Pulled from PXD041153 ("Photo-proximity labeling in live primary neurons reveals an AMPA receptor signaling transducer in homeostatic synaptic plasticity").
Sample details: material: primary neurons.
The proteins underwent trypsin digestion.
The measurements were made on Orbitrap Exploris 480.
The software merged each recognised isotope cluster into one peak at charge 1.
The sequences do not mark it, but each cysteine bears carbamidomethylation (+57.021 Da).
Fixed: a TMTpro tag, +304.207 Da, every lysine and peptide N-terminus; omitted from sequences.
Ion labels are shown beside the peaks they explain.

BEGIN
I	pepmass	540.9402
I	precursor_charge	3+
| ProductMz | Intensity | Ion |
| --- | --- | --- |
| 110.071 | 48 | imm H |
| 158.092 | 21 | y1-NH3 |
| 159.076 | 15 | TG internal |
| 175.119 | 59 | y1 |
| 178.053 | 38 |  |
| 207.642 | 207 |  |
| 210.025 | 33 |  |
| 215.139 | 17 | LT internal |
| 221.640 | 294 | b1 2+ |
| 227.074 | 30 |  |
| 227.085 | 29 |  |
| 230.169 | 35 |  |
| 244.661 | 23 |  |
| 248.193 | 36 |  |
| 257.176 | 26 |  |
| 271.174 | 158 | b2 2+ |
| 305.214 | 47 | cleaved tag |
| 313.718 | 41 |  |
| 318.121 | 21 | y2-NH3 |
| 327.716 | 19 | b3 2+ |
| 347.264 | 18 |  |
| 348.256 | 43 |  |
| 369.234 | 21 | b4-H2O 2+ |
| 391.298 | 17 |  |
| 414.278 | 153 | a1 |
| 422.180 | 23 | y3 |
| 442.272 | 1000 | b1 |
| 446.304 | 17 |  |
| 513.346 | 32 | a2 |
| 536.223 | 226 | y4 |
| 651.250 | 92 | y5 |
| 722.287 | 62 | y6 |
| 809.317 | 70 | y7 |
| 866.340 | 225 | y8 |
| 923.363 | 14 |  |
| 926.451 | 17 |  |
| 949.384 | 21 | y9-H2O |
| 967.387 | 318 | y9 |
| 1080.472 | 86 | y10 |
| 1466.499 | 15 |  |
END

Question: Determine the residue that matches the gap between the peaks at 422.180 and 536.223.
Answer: The match is asparagine (N): gap 114.043, residue mass 114.043.

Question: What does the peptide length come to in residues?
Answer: A total of 12 residues.

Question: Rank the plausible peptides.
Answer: HVLTGSADNSCR - firm, 99%

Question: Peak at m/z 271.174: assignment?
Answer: The ion observed at m/z 271.174 is b2 2+. It represents the first 2 residues (HV), charge 2+.

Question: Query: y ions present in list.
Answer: y1, y3, y4, y5, y6, y7, y8, y9 and y10.

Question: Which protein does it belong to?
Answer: Eukaryotic translation initiation factor 3 subunit I (Eif3i, B0BNA7), residues 66 to 77 (shared; other genes: 1).

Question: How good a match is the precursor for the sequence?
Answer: From the calculated m/z, 540.9410, an error of -1.4 ppm follows.